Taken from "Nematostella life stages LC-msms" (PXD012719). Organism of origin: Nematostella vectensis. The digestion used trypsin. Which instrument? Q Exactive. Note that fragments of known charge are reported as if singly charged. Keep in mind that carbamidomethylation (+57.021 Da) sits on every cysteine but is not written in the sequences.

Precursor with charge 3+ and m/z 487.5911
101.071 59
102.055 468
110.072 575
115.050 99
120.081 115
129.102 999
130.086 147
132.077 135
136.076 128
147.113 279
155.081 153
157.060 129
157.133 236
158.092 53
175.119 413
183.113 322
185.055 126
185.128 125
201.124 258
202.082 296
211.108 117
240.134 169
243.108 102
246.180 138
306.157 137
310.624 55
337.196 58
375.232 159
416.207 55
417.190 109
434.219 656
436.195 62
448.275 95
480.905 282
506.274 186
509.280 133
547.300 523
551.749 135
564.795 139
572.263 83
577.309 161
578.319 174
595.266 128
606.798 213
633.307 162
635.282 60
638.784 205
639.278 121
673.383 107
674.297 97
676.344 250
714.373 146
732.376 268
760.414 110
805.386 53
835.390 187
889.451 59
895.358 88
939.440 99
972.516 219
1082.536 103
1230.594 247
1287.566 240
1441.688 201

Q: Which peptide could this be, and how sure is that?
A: SNIEKESPQTTVK
Assignment confidence: almost certain, 99%
Next best: none in contention

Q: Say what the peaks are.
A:
y1-H2O: 129.102
b8-H2O²⁺: 434.219
imm E: 102.055
b2: 202.082
y1: 147.113
y1-NH3: 130.086
y10-H2O²⁺: 564.795
y2: 246.180
y9²⁺: 509.280
b2-NH3: 185.055
y7: 760.414
y6: 673.383
y4: 448.275
imm Q: 101.071
y8: 889.451
y6²⁺: 337.196

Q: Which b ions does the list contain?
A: b2.